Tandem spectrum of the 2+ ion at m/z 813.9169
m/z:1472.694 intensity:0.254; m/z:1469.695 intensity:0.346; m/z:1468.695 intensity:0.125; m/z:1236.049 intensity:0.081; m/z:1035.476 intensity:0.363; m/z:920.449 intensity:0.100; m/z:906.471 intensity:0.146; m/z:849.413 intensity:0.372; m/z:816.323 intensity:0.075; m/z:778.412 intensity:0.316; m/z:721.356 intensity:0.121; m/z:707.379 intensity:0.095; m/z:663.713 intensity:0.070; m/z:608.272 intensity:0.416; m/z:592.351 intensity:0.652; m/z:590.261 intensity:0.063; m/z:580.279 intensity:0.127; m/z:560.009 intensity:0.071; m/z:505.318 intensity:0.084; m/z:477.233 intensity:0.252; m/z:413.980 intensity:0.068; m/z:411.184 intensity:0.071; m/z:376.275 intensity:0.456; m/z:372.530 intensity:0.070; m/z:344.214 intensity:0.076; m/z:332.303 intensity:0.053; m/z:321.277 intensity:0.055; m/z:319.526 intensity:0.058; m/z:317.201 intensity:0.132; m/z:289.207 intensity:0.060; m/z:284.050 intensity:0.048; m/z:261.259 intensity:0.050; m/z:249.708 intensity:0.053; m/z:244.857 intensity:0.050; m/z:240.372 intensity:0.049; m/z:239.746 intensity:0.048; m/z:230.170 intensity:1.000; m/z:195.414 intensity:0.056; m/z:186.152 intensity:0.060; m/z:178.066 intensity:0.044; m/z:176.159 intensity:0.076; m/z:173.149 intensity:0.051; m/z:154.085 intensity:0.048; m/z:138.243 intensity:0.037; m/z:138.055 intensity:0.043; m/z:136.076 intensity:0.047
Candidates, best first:
1. [TMT6plex]-SC[Carbamidomethyl]MLQADSEK[TMT6plex] [99%]
Modifications: a TMT 6/10/11-plex tag on the N-terminus, carbamidomethylation on C2 and a TMT 6/10/11-plex tag on K10
Theoretical neutral mass: 1625.8159 Da
Precursor error: +2.1 ppm
Intensity explained: 68%
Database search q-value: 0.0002
Observed mass: 1625.819 Da
Peaks accounted for: 376.275 [y1 +K[TMT6plex]], 505.318 [y2 +E], 592.351 [y3 +S], 707.379 [y4 +D], 778.412 [y5 +A], 906.471 [y6 +Q], 317.201 [b1 +[TMT6plex]-S], 477.233 [b2 +C[Carbamidomethyl]], 608.272 [b3 +M], 721.356 [b4 +L], 849.413 [b5 +Q], 920.449 [b6 +A], 1035.476 [b7 +D], 590.261 [b3-H2O], 289.207 [a1], 580.279 [a3], 230.170 [whole tag]

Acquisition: organism=Homo sapiens. Experimental condition: material: lung tissue; clinical group: never-smoker lung adenocarcinoma without EGFR or ALK alteration; extract: tryptic peptides, high-pH reversed-phase fraction, global proteome; fraction: 13. Proteins were subjected to digestion with trypsin. Spectra were acquired by HCD fragmentation; the instrument was Q Exactive.